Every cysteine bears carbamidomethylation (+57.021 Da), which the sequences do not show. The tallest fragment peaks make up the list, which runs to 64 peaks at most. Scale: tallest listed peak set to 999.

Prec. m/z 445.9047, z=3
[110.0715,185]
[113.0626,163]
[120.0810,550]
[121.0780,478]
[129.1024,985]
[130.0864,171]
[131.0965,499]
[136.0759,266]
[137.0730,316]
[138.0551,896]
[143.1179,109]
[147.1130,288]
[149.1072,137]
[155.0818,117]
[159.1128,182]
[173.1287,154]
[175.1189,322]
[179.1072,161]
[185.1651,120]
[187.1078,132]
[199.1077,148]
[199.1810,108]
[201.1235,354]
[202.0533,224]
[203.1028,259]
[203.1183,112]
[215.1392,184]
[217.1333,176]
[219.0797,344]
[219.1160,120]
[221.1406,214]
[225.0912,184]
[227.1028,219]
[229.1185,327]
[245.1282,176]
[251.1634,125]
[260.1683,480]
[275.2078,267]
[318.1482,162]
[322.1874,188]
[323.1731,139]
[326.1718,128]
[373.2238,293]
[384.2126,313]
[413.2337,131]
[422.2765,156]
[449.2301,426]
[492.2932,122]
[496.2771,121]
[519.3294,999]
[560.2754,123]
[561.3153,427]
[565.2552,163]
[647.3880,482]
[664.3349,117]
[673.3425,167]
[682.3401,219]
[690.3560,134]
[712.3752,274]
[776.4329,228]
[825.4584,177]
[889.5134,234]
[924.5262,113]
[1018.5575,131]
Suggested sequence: AM[Oxidation]VELEGAPFKK, 0.99
Error: +1.4 ppm
Matched intensity: 39%
Neutral mass: 1334.692 Da
Order not fixed by the main ion series: A1-M2, G7-A8
Labelled peaks:
  120.0810 imm. F
  129.1024 y1-H2O
  130.0864 y1-NH3
  147.1130 y1
  155.0818 b2-CH4SO
  219.0797 b2
  260.1683 y4 2+
  275.2078 y2
  318.1482 b3
  373.2238 internal-PFK
  422.2765 y3
  496.2771 b5-CH4SO
  519.3294 y4
  560.2754 b5
  647.3880 y6
  682.3401 b7-CH4SO
  776.4329 y7
  889.5134 y8
  1018.5575 y9

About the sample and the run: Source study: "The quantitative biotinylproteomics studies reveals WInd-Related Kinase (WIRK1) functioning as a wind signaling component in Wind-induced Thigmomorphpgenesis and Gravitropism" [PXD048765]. The sample derives from Arabidopsis thaliana. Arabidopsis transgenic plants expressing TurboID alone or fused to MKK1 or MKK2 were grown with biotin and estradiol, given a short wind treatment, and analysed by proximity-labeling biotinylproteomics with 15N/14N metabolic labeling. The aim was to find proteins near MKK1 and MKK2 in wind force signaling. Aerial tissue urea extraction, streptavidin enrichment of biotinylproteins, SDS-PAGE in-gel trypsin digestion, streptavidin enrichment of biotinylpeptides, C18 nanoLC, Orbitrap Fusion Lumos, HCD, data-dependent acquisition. Experimental condition: material: aerial parts; treatment: wind 4 m/s for 5 min; genotype: MKK1-TurboID transgenic. Instrument: Orbitrap Fusion Lumos.